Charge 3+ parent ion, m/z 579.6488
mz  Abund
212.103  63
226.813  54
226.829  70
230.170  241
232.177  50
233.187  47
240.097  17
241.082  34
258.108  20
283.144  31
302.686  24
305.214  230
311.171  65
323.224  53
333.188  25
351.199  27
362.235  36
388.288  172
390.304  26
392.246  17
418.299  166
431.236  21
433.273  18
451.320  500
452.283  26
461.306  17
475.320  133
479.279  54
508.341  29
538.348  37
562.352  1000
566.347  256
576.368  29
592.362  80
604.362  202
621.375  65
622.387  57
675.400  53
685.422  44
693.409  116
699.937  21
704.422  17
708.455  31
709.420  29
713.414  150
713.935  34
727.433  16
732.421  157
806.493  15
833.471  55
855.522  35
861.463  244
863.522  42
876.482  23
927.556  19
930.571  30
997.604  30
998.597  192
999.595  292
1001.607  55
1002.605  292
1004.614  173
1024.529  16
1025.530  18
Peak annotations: 451.320 -> y1 +K[TMTpro], 566.347 -> y2 +D, 713.414 -> y3 +F, 876.482 -> y4 +Y, 418.299 -> b1 +[TMTpro]-I, 475.320 -> b2 +G, 604.362 -> b3 +E, 732.421 -> b4 +Q, 861.463 -> b5 +E, 1024.529 -> b6 +Y, 390.304 -> a1, 576.368 -> a3, 704.422 -> a4, 833.471 -> a5, 305.214 -> intact tag, 1025.530 -> b6 isotope
Proposed sequence: [TMTpro]-IGEQEYFDK[TMTpro] (very strong)
Mods: a TMTpro tag on the N-terminus and a TMTpro tag on K9
Calculated monoisotopic mass: 1735.9278 Da
Share of listed intensity explained: 36%
Cleavages seen: 8 of 8
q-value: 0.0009

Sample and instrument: Proteins were cut into peptides with trypsin. The instrument in this experiment was Orbitrap Fusion Lumos.